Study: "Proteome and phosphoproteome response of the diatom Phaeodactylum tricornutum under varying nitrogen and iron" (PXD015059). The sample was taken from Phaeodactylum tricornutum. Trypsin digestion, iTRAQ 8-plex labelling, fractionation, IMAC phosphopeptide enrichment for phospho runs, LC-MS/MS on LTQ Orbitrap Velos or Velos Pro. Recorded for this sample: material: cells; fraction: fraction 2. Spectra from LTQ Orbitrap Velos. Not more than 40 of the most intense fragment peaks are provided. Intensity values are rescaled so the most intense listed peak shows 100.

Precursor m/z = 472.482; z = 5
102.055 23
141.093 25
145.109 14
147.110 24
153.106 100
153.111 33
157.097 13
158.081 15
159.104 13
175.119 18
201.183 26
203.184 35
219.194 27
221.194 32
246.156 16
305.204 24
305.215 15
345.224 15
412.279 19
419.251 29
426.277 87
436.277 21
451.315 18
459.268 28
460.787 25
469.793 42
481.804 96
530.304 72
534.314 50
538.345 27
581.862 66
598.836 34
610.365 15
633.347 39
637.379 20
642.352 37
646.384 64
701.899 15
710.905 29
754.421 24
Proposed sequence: (itraq8)-NK(itraq8)SEESLK(itraq8)ANVAR (0.99)
PTMs: an iTRAQ 8-plex tag on the N-terminus, an iTRAQ 8-plex tag on K2 and an iTRAQ 8-plex tag on K8
Theoretical neutral mass: 2357.3795 Da
Share of listed intensity explained: 67%
Observed mass: 2357.374 Da
Annotated peaks:
102.055 23 imm(E)
141.093 25 unknown
145.109 14 unknown
147.110 24 unknown
153.106 100 unknown
153.111 33 unknown
157.097 13 unknown
158.081 15 unknown
159.104 13 unknown
175.119 18 y1
201.183 26 unknown
203.184 35 unknown
219.194 27 unknown
221.194 32 unknown
246.156 16 y2
305.204 24 unknown
305.215 15 cleaved tag
345.224 15 y3
412.279 19 unknown
419.251 29 b1
426.277 87 b2++
436.277 21 unknown
451.315 18 unknown
459.268 28 y4
460.787 25 b3-H2O++
469.793 42 b3++
481.804 96 y6++
530.304 72 y5
534.314 50 b4++
538.345 27 y7++
581.862 66 y8++
598.836 34 b5++
610.365 15 b8+++
633.347 39 b6-H2O++
637.379 20 y9-H2O++
642.352 37 b6++
646.384 64 y9++
701.899 15 y10-H2O++
710.905 29 y10++
754.421 24 y11++